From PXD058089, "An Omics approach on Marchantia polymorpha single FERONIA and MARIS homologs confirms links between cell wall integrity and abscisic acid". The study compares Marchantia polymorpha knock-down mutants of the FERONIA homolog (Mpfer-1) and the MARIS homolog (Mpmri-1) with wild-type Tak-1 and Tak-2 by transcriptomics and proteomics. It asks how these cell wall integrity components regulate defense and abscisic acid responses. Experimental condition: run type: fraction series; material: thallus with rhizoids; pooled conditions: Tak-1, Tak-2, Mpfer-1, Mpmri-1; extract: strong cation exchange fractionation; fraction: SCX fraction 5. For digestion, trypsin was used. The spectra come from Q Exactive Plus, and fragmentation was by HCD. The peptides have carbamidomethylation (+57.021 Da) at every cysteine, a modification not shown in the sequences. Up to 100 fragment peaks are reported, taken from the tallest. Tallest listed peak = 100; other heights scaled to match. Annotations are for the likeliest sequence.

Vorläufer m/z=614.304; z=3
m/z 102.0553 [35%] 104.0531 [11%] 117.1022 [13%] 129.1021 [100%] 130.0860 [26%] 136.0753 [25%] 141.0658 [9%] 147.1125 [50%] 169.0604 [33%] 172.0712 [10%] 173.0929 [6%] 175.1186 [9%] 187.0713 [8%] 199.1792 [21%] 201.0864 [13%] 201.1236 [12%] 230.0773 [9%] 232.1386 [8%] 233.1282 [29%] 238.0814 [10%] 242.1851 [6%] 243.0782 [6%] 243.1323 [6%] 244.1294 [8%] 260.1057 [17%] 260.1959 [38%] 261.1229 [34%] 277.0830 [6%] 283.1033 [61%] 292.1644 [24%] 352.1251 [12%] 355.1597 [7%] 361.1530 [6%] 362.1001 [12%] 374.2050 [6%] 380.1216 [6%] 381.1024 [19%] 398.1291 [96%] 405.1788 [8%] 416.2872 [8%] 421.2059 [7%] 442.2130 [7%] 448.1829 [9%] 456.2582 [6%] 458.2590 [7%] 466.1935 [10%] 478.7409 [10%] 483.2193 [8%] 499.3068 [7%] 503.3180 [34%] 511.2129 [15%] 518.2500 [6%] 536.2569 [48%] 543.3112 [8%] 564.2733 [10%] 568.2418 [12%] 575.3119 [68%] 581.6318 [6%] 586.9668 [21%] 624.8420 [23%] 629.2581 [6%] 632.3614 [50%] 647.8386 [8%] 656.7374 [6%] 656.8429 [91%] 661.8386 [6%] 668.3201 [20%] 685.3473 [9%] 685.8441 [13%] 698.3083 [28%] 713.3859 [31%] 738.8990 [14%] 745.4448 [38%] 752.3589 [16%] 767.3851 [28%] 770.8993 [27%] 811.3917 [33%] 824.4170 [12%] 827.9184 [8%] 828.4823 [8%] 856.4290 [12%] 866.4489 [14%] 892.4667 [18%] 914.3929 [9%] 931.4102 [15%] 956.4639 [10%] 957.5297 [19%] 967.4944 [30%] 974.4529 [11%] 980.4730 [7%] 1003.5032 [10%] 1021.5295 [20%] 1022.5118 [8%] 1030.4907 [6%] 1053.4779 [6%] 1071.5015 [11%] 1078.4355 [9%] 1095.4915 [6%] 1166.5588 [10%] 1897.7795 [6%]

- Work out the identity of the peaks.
  102.0553 a1
104.0531 immonium M
129.1021 y1-H2O
130.0860 y1-NH3
136.0753 immonium Y
147.1125 y1
169.0604 b2-H2O
172.0712 int. GN
187.0713 b2
230.0773 int. ND
242.1851 y2-H2O
243.1323 int. IE
244.1294 int. SGV
260.1959 y2
277.0830 int. EM(+15.99)
283.1033 b3-H2O
292.1644 int. YK
398.1291 b4-H2O
405.1788 int. KEM(+15.99)
416.2872 y4
421.2059 int. YKE
503.3180 y5
511.2129 b5-H2O
543.3112 y10-CH4SO^2
568.2418 int. YKEM(+15.99)
575.3119 y10^2
624.8420 y11-CH4SO^2
632.3614 y6
647.8386 y11-H2O^2
656.8429 y11^2
713.3859 y12^2
738.8990 y13-CH4SO^2
745.4448 y7
770.8993 y13^2
827.9184 y14^2
828.4823 y8-CH4SO
856.4290 y15^2
931.4102 b8-H2O
957.5297 y9-CH4SO
1003.5032 y9-H2O
1021.5295 y9

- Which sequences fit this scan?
  EGNDLYKEM(+15.99)IESGVIK (confidence 0.99)
Apparently also in the isolation window: GVPYISTYDGR (2+), giving y1 175.1186, y2 232.1386, y6 698.3083, y7 811.3917, y8 974.4529, y9 1071.5015